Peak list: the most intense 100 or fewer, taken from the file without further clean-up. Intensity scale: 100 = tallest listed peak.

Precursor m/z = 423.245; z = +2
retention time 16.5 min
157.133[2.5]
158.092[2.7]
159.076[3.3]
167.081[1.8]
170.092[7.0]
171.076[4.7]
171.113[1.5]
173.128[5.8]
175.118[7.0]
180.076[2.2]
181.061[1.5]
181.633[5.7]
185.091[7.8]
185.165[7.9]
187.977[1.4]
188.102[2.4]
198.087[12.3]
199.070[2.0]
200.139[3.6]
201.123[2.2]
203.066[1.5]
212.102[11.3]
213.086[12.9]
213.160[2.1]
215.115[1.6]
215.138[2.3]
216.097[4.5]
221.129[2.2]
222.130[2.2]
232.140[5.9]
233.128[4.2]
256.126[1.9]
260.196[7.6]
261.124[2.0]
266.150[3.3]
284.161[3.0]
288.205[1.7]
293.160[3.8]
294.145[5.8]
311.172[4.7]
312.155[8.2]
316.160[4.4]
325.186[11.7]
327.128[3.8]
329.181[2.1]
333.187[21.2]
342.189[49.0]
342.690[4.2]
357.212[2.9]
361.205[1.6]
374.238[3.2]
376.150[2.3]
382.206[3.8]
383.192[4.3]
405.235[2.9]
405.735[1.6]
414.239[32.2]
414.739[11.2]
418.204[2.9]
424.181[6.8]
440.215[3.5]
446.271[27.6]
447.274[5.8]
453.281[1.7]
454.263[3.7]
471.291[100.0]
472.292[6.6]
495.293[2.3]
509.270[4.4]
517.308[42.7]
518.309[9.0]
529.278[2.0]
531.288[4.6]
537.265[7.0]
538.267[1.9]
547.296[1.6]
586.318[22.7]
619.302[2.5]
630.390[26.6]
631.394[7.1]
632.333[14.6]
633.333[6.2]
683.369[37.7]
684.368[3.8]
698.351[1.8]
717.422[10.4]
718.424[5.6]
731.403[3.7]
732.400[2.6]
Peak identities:
158.09	y1-NH3
175.12	y1
188.10	a2
198.09	b2-H2O
199.07	b2-NH3
215.12	y2-NH3
216.10	b2
232.14	y2
311.17	b3-H2O
312.16	b3-NH3
316.16	y3-NH3
329.18	b3
333.19	y3
382.21	b4-H2O
383.19	b4-NH3
414.24	prec-H2O++
414.74	prec-H2O++ iso1
446.27	y4
447.27	y4 iso1
495.29	b5-H2O
517.31	y5
518.31	y5 iso1
630.39	y6
631.39	y6 iso1
717.42	y7
718.42	y7 iso1
Likeliest peptide: QSLALTGR
How sure: very strong
Modifications: none
Matched intensity: 37%
Bond coverage: 7 of 7
Protein match: eIF-2-alpha kinase activator GCN1 (GCN1, P33892)
Precursor neutral mass: 844.475 Da
Residues whose order the peaks leave open: none
Another precursor seems to contribute: YPDPNIK, 2+, precursor 423.72. Ions: y2 260.20, b2 261.12, y3 374.24, b3 376.15, y4 471.29, y5 586.32, y6 683.37

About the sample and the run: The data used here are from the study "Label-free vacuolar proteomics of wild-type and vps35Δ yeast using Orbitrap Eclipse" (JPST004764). The biological material was derived from Saccharomyces cerevisiae. The sample: strain: BY4741; material: isolated vacuoles; genotype: vps35 deletion; time: stationary phase. The protease used was trypsin. Instrument: Orbitrap Eclipse (fragmentation by HCD).